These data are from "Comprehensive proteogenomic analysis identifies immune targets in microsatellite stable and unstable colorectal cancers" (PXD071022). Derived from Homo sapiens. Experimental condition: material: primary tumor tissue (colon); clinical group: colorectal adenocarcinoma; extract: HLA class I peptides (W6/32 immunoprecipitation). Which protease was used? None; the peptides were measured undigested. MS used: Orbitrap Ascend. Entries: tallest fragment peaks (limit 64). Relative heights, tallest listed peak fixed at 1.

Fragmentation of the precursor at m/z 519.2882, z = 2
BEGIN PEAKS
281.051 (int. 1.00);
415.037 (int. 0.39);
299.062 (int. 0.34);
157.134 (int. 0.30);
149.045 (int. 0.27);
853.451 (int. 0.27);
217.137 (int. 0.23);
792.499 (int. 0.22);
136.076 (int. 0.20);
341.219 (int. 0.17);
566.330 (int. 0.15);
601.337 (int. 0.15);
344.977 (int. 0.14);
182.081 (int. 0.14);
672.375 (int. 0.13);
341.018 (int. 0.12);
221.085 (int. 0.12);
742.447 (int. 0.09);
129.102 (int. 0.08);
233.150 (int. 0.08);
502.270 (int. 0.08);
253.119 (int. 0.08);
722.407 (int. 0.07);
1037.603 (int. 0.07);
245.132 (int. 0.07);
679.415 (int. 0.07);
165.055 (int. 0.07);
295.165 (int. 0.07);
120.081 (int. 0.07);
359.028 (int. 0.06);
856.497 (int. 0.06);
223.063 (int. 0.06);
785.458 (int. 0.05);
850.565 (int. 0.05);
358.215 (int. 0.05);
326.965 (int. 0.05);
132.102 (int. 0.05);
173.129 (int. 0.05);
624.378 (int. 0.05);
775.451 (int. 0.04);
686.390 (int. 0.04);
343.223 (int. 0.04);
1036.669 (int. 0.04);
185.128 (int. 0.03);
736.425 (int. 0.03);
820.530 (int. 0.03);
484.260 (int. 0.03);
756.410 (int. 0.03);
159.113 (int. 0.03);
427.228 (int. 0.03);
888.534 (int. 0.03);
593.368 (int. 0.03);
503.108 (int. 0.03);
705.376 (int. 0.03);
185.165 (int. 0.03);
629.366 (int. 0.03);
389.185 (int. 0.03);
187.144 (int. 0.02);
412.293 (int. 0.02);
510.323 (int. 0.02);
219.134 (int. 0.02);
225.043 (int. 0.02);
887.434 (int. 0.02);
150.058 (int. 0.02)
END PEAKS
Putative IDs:
- AIMEKLVAY | secure, 99%
Formula: C48H80N10O13S
Calculated monoisotopic mass: 1036.5627 Da
Matched intensity: 23%
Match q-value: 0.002
Protein: Aromatic-L-amino-acid decarboxylase (DDC, P20711)
Position in protein: 178-186
Protein's organism: Homo sapiens
Order not shown by the fragments: A1-I2, K5-L6
What each peak is: a2 (157.134), y7 (853.451), imm. Y (136.076), y1 (182.081), internal IMEK (502.270), y2 (253.119), y6 (722.407), b8 (856.497), b7 (785.458), b6 (686.390), b2 (185.128), y7++ (427.228), y5 (593.368), y6-NH3 (705.376), internal MEK (389.185), internal KLVA (412.293)